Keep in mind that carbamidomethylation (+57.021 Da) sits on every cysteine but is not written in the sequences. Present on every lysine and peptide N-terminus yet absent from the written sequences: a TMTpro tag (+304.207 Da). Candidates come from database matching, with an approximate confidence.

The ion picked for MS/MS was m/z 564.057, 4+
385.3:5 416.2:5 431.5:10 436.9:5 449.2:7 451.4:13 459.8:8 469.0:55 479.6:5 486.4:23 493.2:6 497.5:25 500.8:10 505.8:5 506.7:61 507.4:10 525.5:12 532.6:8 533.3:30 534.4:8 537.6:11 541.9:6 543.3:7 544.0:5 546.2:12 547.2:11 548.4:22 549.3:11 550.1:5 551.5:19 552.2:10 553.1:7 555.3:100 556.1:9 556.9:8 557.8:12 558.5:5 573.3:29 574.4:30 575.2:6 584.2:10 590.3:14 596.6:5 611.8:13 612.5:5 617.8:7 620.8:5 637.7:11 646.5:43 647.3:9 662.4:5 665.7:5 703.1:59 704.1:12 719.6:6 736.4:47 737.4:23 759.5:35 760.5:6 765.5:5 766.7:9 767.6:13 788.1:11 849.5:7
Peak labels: 385.3 (y3 +IPR), 486.4 (y4 +T), 573.3 (y5 +S), 736.4 (y6 +Y), 849.5 (y7 +L), 662.4 (y11²⁺), 533.3 (b2 +LN[Deamidated]), 646.5 (b9²⁺), 703.1 (b10²⁺ +L), 469.0 (b10³⁺), 759.5 (b11²⁺ +L), 506.7 (b11³⁺), 555.3 (y14³⁺ or y5-H2O), 590.3 (b3 or b13³⁺), 737.4 (y6 M+1)
Hits:
  LN[Deamidated]GPQDHSHLLYSTIPR (95%)
Theoretical neutral mass: 2252.1874 Da | Matched intensity: 54% | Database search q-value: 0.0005 | From protein: Catenin delta-1 (CTNND1, O60716) | Location: 85-101 | Protein's organism: Homo sapiens | Precursor neutral mass: 2252.199 Da | Residues the ladder does not order: L1-N2, G3-D6, H7-H9, I15-R17

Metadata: Sample source (organism): Homo sapiens. Conditions of this sample: strain: HEK293A; material: cells; extract: streptavidin pulldown of biotinylated proteins; multiplexed conditions: Galphaq(Q209L)-TurboID, Galphaq(wild type)-TurboID, TurboID-CaaX control. Digest: trypsin. Instrument used: Orbitrap Fusion. Fragmentation used: CID. Fragment m/z values are accurate only to about 0.5.